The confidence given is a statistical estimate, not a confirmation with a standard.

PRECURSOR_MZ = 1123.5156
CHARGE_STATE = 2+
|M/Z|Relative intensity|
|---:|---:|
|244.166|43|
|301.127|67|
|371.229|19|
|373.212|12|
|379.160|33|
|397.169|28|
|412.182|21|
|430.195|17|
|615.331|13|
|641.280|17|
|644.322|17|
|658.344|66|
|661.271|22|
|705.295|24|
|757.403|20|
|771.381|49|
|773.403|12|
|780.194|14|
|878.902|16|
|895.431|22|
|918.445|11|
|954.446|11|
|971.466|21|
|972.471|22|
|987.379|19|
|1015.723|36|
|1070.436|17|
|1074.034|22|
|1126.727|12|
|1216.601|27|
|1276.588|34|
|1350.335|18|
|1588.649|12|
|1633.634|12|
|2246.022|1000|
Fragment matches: y2 +PK = 244.166, y3 +E = 373.212, y6 +PST = 658.344, y7 +V = 757.403, b2 +HY = 301.127, b6 = 771.381, b8 +EA = 971.466, b8-NH3 = 954.446, p = 2246.022, b8 M+1 = 972.471
Sequences that fit:
* HYQTIQEAGDWC(+57.02)VPSTEPK, 90%
PTMs: carbamidomethylation on C12 | Theoretical neutral mass: 2245.0110 Da | Share of listed intensity explained: 73% | Bond coverage: 7 of 18 | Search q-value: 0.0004 | Protein match: [Pyruvate dehydrogenase (acetyl-transferring)] kinase isozyme 2, mitochondrial (Pdk2, Q9JK42) | Measured neutral mass: 2245.017 Da | Order taken from the database: H1-Y2, Q3-Q6, E7-A8, G9-C12, P14-T16, P18-K19

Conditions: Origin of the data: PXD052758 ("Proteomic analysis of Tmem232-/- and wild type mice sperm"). The biological source of the sample is Mus musculus. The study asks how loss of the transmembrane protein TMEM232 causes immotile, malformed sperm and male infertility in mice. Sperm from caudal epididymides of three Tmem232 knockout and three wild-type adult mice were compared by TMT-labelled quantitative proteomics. Sample conditions: material: sperm from caudal epididymis; time: 8 weeks old; multiplexed genotypes: Tmem232 knockout and wild type. The sample was digested using trypsin. MS used: timsTOF Pro. Peaks come from MaxQuant's processed lists, in which most multiply charged fragments are given as 1+.